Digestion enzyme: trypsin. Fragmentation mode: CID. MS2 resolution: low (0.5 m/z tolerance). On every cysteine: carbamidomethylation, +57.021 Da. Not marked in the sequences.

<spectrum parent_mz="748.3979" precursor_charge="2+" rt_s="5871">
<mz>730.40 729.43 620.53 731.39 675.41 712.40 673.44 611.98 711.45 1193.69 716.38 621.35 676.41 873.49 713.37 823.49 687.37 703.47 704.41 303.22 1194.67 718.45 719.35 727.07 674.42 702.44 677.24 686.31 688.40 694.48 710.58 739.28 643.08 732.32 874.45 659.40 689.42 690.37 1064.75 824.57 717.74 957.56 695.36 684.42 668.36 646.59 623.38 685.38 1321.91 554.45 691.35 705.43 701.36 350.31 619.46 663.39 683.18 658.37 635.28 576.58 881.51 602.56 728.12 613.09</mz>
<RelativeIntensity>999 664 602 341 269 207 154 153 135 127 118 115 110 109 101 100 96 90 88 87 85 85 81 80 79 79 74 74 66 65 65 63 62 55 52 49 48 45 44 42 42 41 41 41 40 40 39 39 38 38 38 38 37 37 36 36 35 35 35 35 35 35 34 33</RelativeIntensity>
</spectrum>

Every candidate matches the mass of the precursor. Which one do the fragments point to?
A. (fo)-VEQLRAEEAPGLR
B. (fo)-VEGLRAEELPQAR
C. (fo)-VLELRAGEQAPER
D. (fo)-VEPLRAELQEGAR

Pick D, (fo)-VEPLRAELQEGAR.

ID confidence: high, 85%
Explained peaks:
303.22 y3
620.53 y11^2
623.38 b5
673.44 y6
674.42 y6+i
694.48 b6
823.49 b7
824.57 b7+i
873.49 y8
874.45 y8+i
1064.75 b9
1193.69 b10
1194.67 b10+i